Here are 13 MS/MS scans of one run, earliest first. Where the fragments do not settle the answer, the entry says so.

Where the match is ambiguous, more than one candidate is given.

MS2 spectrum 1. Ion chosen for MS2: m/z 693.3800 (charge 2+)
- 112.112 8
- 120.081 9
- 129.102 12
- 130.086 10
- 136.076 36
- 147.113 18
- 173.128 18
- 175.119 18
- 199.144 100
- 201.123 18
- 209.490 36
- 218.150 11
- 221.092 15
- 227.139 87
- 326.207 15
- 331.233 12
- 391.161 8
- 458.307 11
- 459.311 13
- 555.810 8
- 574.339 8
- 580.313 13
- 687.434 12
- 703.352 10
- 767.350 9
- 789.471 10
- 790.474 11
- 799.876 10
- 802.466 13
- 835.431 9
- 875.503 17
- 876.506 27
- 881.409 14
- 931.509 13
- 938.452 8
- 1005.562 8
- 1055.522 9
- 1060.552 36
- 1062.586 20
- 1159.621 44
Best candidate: [Delta:H(2)C(2)]-SLVEEDKLDLAK (70%)
Fragment assignments:
129.102,y1-18
130.086,y1-17
147.113,y1
199.144,a2
201.123,y2-17
218.150,y2
227.139,b2
326.207,b3
331.233,y3
580.313,y10^2
687.434,y6
802.466,y7
931.509,y8
1055.522,b9
1060.552,y9
1159.621,y10

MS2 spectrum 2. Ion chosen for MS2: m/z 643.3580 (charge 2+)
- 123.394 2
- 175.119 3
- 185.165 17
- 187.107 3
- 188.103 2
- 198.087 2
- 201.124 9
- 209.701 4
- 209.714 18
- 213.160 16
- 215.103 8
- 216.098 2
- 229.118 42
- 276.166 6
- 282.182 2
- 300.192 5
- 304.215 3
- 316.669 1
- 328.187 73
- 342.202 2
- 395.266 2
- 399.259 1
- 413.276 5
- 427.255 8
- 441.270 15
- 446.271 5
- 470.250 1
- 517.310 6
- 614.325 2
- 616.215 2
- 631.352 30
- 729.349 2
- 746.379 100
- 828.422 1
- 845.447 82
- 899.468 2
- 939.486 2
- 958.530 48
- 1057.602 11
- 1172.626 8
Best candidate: IDVLVN[Deamidated]NAGITR (99%)
Share of listed intensity explained: 91%
Source protein: 3-oxoacyl-[acyl-carrier-protein] reductase (fabG, P73574)
Fragment assignments:
175.119,y1
185.165,VL-28 internal
187.107,DV-28 internal
201.124,a2
213.160,VL internal
215.103,DV internal
229.118,b2
276.166,y2
300.192,a3
328.187,b3
413.276,a4
427.255,DVLV internal
441.270,b4
446.271,y4
517.310,y5
614.325,y6-17
631.352,y6
729.349,y7-17
746.379,y7
828.422,y8-17
845.447,y8
958.530,y9
1057.602,y10
1172.626,y11

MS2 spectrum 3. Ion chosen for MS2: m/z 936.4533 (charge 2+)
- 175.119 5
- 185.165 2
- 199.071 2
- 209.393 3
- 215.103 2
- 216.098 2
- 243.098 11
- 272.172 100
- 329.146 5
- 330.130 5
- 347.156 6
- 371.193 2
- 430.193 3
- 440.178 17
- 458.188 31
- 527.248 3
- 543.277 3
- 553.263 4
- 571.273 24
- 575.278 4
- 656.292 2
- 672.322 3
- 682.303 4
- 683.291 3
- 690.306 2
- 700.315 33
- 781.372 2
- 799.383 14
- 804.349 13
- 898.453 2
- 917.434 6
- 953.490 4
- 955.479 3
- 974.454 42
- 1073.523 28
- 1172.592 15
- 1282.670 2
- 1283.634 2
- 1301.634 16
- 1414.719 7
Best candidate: [Delta:H(2)C(2)]-TDSQLEVVGINDTSDPR (80%)
Fragment assignments:
175.119,y1
215.103,a2
216.098,SQ internal
243.098,b2
272.172,y2
330.130,b3
371.193,QLE internal
430.193,a4
440.178,b4-18
458.188,b4
543.277,a5
553.263,b5-18
571.273,b5
575.278,y5
672.322,a6
682.303,b6-18
683.291,b6-17
690.306,y6
700.315,b6
781.372,b7-18
799.383,b7
804.349,y7
898.453,b8
917.434,y8
955.479,b9
974.454,y9
1073.523,y10
1172.592,y11
1283.634,y12-18
1301.634,y12
1414.719,y13

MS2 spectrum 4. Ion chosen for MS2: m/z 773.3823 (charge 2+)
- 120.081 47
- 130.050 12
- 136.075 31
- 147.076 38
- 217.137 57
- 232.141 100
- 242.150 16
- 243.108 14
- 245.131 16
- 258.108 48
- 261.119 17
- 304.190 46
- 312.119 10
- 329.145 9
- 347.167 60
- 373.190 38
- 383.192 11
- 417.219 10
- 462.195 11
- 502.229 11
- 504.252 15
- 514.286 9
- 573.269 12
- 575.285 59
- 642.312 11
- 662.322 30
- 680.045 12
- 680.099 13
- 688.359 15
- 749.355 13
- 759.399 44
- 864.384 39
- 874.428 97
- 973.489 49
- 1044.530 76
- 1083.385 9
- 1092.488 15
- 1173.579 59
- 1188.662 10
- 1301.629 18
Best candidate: MLQEAVDALIDN[Deamidated]GR (99%)
Share of listed intensity explained: 67%
Source protein: DNA-directed RNA polymerase subunit gamma (rpoC1, P74177)
Fragment assignments:
217.137,a2
232.141,y2
242.150,LQ internal
245.131,b2
258.108,QE internal
329.145,QEA internal
347.167,y3
373.190,b3
462.195,y4
502.229,b4
573.269,b5
575.285,y5
642.312,y12-18^2
688.359,y6
759.399,y7
874.428,y8
973.489,y9
1044.530,y10
1173.579,y11
1301.629,y12

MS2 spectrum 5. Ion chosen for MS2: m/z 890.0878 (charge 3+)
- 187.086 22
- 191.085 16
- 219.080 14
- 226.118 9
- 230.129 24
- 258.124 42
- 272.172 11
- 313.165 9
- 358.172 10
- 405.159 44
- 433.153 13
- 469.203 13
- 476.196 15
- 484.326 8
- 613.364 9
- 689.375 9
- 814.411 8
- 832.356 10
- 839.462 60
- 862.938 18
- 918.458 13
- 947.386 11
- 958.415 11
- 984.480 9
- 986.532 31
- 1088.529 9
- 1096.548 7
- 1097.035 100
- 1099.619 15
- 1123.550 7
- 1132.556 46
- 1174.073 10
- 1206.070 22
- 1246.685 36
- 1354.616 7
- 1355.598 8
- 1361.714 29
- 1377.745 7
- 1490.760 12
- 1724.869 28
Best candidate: AWM[Oxidation]APQDQPHEN[Deamidated]FIFPEEVLPR (99%)
Share of listed intensity explained: 84%
Source protein: Photosystem II D2 protein (psbD, P09192)
Fragment assignments:
191.085,M[Oxidation]A-28 internal
219.080,M[Oxidation]A internal
226.118,PQ internal
230.129,a2
258.124,b2
272.172,y2
405.159,b3
469.203,PQDQ internal
476.196,b4
484.326,y4
613.364,y5
814.411,y13^2
839.462,y7
862.938,y14^2
918.458,y15-17^2
984.480,y16^2
986.532,y8
1088.529,y18-17^2
1097.035,y18^2
1099.619,y9
1123.550,y19-18^2
1132.556,y19^2
1174.073,y20-64^2
1206.070,y20^2
1246.685,y10
1361.714,y11
1490.760,y12
1724.869,y14

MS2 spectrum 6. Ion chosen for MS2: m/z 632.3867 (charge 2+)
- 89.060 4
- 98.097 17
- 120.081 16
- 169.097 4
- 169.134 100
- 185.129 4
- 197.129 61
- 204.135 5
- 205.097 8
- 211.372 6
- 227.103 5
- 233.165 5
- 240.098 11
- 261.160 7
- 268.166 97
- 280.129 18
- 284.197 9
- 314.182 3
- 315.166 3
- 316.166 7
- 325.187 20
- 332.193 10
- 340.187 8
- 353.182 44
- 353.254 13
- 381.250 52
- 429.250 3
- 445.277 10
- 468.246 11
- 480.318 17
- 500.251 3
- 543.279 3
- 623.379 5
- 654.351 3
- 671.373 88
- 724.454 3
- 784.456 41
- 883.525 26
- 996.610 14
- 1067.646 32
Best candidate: [Delta:H(2)C(2)]-AVALVIPELQGK (90%)
Share of listed intensity explained: 78%
Source protein: Glyceraldehyde-3-phosphate dehydrogenase 2 (gap2, P80505)
Fragment assignments:
169.134,a2
185.129,AL internal
197.129,b2
204.135,y2
227.103,PE internal
268.166,b3
284.197,VAL internal
314.182,y3-18
315.166,y3-17
332.193,y3
340.187,IPE internal
353.254,a4
381.250,b4
445.277,y4
468.246,PELQ internal
480.318,b5
623.379,p-18^2
654.351,y6-17
671.373,y6
784.456,y7
883.525,y8
996.610,y9
1067.646,y10

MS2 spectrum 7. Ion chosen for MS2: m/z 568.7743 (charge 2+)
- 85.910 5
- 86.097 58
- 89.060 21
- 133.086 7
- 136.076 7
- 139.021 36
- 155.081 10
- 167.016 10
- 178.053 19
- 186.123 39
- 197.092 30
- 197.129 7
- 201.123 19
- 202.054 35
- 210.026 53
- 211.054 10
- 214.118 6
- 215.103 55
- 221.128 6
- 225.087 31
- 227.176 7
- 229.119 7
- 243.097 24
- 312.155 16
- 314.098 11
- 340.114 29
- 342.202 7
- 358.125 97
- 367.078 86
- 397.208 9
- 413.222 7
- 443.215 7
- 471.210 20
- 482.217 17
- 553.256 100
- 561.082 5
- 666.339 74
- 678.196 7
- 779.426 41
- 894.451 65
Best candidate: [Delta:H(2)C(2)]-DTDLLAC[Carbamidomethyl]FR (85%)
Share of listed intensity explained: 60%
Source protein: Ribulose bisphosphate carboxylase large chain (cbbL, P54205)
Fragment assignments:
86.097,imm(L/I)
201.123,DL-28 internal
215.103,a2
225.087,b2-18
227.176,LL internal
229.119,DL internal
243.097,b2
340.114,b3-18
342.202,DLL internal
358.125,b3
443.215,a4
471.210,b4
482.217,y3
553.256,y4
666.339,y5
779.426,y6
894.451,y7

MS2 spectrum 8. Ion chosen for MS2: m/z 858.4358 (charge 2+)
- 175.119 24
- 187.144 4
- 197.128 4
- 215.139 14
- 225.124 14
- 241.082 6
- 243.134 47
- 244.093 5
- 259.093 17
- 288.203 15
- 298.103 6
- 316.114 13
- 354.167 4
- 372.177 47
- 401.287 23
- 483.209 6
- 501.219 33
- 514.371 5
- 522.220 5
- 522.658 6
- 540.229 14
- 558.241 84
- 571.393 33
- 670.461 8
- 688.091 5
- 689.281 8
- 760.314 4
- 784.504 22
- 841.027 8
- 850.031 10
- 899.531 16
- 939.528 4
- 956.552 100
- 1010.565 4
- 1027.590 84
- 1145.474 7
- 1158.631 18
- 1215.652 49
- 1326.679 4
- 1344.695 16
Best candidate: [Formyl]-TLEEGMAGDNVGLLLR (60%) / T[Formyl]LEEGMAGDNVGLLLR (25%)
The doubt is over which residue is modified.
Source protein: Elongation factor Tu (tuf, P74227)
Fragment assignments for the leading candidate:
175.119,y1
215.139,a2
225.124,b2-18
241.082,EE-18 internal
243.134,b2
244.093,AGD internal
259.093,EE internal
288.203,y2
298.103,EEG-18 internal
316.114,EEG internal
354.167,b3-18
372.177,b3
401.287,y3
483.209,b4-18
501.219,b4
514.371,y4
540.229,b5-18
558.241,b5
571.393,y5
670.461,y6
689.281,b6
760.314,b7
784.504,y7
899.531,y8
939.528,y9-17
956.552,y9
1010.565,y10-17
1027.590,y10
1145.474,b11
1158.631,y11
1215.652,y12
1326.679,y13-18
1344.695,y13

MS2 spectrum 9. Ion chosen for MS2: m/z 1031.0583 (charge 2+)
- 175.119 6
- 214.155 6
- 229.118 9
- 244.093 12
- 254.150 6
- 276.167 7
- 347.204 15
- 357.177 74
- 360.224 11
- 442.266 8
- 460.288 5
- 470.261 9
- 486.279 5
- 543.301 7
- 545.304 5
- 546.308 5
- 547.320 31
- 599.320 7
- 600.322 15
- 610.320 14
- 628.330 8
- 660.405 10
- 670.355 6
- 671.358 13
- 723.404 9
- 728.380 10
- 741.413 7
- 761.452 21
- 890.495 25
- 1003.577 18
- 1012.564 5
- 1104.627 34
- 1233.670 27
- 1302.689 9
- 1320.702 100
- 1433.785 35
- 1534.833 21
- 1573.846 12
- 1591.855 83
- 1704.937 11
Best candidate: LN[Deamidated]QIGTLSETLETISLATR (95%)
Share of listed intensity explained: 86%
Source protein: Enolase (eno, P77972)
Fragment assignments:
175.119,y1
229.118,b2
244.093,N[Deamidated]Q internal
276.167,y2
347.204,y3
357.177,b3
442.266,a4
460.288,y4
470.261,b4
547.320,y5
610.320,b6-18
628.330,b6
660.405,y6
723.404,b7-18
741.413,b7
761.452,y7
890.495,y8
1003.577,y9
1104.627,y10
1233.670,y11
1302.689,y12-18
1320.702,y12
1433.785,y13
1534.833,y14
1573.846,y15-18
1591.855,y15
1704.937,y16

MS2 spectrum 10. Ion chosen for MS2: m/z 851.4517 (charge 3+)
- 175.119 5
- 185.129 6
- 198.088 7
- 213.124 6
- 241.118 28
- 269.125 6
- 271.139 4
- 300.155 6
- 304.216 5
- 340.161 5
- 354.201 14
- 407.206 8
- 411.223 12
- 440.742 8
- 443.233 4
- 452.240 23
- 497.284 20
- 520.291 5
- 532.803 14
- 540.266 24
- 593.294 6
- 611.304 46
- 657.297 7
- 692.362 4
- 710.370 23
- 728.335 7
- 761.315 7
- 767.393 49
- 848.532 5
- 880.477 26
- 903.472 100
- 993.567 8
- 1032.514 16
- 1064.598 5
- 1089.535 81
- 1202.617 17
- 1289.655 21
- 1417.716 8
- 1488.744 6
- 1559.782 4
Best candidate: [Delta:H(2)C(2)]-VDLGEAVGIIAAQSIGEPGTQLTMR (85%)
Share of listed intensity explained: 86%
Source protein: DNA-directed RNA polymerase subunit beta' (rpoC2, P73334)
Fragment assignments:
175.119,y1
185.129,IA internal
213.124,a2
241.118,b2
271.139,AAQ internal
300.155,LGE internal
354.201,b3
407.206,y3
411.223,b4
443.233,y8-18^2
452.240,y8^2
520.291,y4
540.266,b5
593.294,b6-18
611.304,b6
692.362,b7-18
710.370,b7
767.393,b8
880.477,b9
903.472,y8
993.567,b10
1032.514,y9
1064.598,b11
1089.535,y10
1202.617,y11
1289.655,y12
1417.716,y13
1488.744,y14
1559.782,y15

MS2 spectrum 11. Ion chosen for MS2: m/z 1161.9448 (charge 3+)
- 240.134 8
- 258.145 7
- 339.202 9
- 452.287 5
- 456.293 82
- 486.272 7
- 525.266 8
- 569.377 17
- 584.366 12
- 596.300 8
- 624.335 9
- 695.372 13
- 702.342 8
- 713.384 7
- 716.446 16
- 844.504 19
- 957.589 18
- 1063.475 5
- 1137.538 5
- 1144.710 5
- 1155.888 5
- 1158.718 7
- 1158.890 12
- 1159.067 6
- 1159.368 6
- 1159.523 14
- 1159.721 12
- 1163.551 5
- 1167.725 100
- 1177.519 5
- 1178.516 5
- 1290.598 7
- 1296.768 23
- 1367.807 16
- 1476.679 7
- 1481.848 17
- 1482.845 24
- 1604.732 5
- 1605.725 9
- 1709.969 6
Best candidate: GVTVN[Deamidated]AVAPGFIATDMTENLNAEPILQFIPLAR (85%)
Share of listed intensity explained: 75%
Source protein: 3-oxoacyl-[acyl-carrier-protein] reductase (fabG, P73574)
Fragment assignments:
240.134,b3-18
258.145,b3
339.202,b4-18
452.287,PILQ internal
456.293,y4
486.272,QFIP internal
525.266,b6-18
569.377,y5
584.366,y10^2
624.335,b7-18
695.372,b8-18
713.384,b8
716.446,y6
844.504,y7
957.589,y8
1167.725,y10
1296.768,y11
1367.807,y12
1481.848,y13
1482.845,y13 iso1

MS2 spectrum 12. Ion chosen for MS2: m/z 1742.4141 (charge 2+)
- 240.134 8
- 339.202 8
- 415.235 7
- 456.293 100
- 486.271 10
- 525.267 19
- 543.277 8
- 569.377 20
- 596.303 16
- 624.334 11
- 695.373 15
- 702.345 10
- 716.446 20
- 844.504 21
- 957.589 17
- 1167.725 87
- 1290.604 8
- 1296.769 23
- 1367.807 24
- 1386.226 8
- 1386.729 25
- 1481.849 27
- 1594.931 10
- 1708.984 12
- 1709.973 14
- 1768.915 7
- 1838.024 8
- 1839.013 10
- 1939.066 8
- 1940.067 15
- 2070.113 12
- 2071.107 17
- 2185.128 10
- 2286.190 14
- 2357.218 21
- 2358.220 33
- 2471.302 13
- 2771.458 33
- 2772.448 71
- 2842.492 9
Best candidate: GVTVN[Deamidated]AVAPGFIATDMTENLNAEPILQFIPLAR (98%)
Share of listed intensity explained: 90%
Source protein: 3-oxoacyl-[acyl-carrier-protein] reductase (fabG, P73574)
Fragment assignments:
240.134,b3-18
339.202,b4-18
415.235,PGFI internal
456.293,y4
486.271,QFIP internal
525.267,b6-18
543.277,b6
569.377,y5
624.334,b7-18
695.373,b8-18
716.446,y6
844.504,y7
957.589,y8
1167.725,y10
1296.769,y11
1367.807,y12
1386.226,y25^2
1481.849,y13
1594.931,y14
1708.984,y15
1709.973,y15 iso1
1838.024,y16
1839.013,y16 iso1
1939.066,y17
1940.067,y17 iso1
2070.113,y18
2071.107,y18 iso1
2185.128,y19
2286.190,y20
2357.218,y21
2358.220,y21 iso1
2771.458,y25
2772.448,y25 iso1
2842.492,y26

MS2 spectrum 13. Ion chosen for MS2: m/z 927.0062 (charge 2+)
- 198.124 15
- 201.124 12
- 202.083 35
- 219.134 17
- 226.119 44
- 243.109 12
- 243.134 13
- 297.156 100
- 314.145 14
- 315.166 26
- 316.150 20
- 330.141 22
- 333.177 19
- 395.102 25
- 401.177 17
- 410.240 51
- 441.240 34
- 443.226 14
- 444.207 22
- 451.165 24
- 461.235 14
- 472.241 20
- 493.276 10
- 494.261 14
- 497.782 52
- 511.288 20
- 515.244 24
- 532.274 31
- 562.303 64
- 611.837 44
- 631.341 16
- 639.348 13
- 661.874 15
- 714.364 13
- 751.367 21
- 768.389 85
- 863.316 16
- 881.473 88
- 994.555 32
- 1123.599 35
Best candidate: [Delta:H(2)C(2)]-QAAITQELLEVVAGANSL (90%)
Share of listed intensity explained: 74%
Source protein: ATP synthase gamma chain (atpG, P17253)
Fragment assignments:
198.124,a2
201.124,y2-18
202.083,NS internal
219.134,y2
226.119,b2
243.109,GAN internal
243.134,EL internal
297.156,b3
314.145,AGAN internal
315.166,y3-18
316.150,y3-17
330.141,GANS internal
333.177,y3
410.240,b4
443.226,y5-18
444.207,y5-17
461.235,y5
472.241,ITQE internal
493.276,b5-18
494.261,b5-17
511.288,b5
515.244,y6-17
532.274,y6
631.341,y7
639.348,b6
751.367,b7-17
768.389,b7
881.473,b8
994.555,b9
1123.599,b10

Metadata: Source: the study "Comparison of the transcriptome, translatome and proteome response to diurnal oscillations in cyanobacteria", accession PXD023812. The sample was sourced from Synechocystis sp. PCC 6803 substr. GT-I. Proteins were digested with trypsin. Peptides were fragmented with HCD and the spectra were recorded on Q Exactive HF.